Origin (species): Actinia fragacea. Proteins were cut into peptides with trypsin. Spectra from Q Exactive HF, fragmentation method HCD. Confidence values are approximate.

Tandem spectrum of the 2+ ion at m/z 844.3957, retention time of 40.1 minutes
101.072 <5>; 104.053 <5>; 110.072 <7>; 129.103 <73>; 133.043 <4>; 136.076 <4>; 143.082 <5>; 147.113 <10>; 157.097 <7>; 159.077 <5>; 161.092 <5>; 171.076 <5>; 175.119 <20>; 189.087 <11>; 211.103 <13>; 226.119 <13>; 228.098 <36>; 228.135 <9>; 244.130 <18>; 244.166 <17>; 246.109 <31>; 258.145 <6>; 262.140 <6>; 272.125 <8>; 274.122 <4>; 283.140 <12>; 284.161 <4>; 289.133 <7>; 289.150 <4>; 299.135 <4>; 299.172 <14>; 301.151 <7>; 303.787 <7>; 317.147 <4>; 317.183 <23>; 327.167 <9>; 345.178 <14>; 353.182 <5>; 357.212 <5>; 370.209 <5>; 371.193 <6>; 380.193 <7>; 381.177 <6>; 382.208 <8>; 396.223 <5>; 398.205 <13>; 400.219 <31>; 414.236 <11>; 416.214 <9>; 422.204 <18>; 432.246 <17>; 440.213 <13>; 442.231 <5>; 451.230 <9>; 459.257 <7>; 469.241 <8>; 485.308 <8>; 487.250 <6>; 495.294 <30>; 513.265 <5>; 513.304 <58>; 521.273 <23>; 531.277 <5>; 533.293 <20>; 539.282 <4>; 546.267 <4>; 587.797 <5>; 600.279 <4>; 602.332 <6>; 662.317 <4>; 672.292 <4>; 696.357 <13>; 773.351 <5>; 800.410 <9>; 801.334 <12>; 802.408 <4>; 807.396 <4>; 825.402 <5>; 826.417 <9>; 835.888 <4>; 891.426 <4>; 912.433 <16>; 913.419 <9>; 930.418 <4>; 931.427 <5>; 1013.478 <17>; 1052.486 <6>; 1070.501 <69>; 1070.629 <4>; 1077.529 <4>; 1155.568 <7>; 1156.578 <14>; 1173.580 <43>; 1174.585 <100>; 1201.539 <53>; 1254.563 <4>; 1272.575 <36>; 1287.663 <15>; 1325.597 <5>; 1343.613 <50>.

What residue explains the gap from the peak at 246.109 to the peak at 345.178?
Subtraction gives 99.069, which matches the residue mass of valine (V) (99.068).

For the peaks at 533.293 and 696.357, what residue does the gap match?
Delta = 163.064; match: tyrosine (Y) (residue mass 163.063).

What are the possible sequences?
STGVAAMGTSEYTGLDK
Reliability: very high, 99%
Also possible: -

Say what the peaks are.
immonium M 104.053, y1-18 129.103, immonium Y 136.076, y1 147.113, a2 161.092, b2-18 171.076, b2 189.087, b3-18 228.098, int(GVA) 228.135, y2-18 244.130, b3 246.109, int(TGV) 258.145, y2 262.140, int(AAM) 274.122, int(GVAA) 299.172, a4 317.183, b4-18 327.167, b4 345.178, y3-18 357.212, b5-18 398.205, y4-18 414.236, b5 416.214, y4 432.246, a6 459.257, b6-18 469.241, b6 487.250, y5 533.293, b7-18 600.279, y6 696.357, y7-18 807.396, y7 825.402, precursor-17^2+ 835.888, y8 912.433, y9 1013.478, y10-18 1052.486, y10 1070.501, y11 1201.539, y12-18 1254.563, y12 1272.575, y13-18 1325.597, y13 1343.613